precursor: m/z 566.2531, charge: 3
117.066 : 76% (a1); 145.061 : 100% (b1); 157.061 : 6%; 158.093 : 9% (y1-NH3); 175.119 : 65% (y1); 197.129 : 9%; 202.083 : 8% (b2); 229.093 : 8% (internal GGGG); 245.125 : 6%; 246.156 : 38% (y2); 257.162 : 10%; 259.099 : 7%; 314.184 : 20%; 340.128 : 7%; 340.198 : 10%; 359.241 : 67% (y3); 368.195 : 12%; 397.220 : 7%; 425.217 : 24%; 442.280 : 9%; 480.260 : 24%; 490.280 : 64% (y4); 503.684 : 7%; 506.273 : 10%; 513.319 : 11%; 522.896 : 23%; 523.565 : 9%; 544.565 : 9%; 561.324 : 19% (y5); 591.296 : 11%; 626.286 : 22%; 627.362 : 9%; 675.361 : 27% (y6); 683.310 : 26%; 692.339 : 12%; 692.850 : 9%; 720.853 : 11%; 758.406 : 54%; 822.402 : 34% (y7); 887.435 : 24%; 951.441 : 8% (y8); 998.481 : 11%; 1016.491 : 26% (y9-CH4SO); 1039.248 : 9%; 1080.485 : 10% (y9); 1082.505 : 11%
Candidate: [+57.0215]-SGGGGLMEEM[+15.9949]NAMLAR, probability 30% / SGGGGLM[+57.0215]EEM[+15.9949]NAMLAR, probability 25% / SGGGGLME[+57.0215]EM[+15.9949]NAMLAR, probability 5%

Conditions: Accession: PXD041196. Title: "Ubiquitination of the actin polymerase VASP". The sample is from Homo sapiens. Digestion of the proteins employed trypsin. MS/MS on Q Exactive HF, fragmentation by HCD.